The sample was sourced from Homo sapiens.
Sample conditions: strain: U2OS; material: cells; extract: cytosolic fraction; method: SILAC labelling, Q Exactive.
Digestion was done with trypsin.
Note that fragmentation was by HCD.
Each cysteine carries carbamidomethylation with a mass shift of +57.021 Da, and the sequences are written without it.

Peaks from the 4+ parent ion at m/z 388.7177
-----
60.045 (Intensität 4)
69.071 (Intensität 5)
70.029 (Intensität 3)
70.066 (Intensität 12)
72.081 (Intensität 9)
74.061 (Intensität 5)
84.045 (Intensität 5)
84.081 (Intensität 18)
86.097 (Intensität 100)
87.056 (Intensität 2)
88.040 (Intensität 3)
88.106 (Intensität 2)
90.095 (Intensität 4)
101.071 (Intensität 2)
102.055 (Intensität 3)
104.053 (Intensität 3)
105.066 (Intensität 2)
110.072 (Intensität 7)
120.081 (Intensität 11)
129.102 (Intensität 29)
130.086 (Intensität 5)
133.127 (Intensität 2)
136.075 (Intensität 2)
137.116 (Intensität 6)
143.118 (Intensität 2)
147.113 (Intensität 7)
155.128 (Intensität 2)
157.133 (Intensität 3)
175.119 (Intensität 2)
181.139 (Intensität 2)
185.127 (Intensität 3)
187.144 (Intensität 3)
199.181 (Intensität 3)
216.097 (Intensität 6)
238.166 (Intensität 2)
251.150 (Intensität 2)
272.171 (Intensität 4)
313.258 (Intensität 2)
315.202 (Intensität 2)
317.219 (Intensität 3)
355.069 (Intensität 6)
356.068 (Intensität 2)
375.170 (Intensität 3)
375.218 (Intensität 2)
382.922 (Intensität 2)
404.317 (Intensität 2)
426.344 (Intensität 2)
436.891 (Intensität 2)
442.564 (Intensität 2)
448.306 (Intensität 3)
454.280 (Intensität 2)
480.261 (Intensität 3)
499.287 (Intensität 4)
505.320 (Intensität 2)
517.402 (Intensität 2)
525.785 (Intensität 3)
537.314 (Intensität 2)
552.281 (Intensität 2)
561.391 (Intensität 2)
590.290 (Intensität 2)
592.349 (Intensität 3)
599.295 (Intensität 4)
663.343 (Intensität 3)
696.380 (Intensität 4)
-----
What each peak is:
  147.113 y1
  74.061 y1++
  317.219 y3
  454.280 y4
  696.380 y6
  599.295 y11++
  663.343 y12++
  442.564 y12+++
  480.261 y13+++
  129.102 y1-H2O
  130.086 y1-NH3
  590.290 y11-H2O++
  199.181 a2
  84.045 Imm-Q-NH3
  84.081 Imm-K-NH3
  86.097 Imm-L/I
  87.056 Imm-N
  88.040 Imm-D
  101.071 Imm-Q
  110.072 Imm-H
Candidate sequences:
1. ILKDGDTLNQHGIK	0.99
Mods: none
Monoisotopic mass: 1550.8417 Da
Cleavages seen: 7 of 13
Organism: Homo sapiens
Measured neutral mass: 1550.842 Da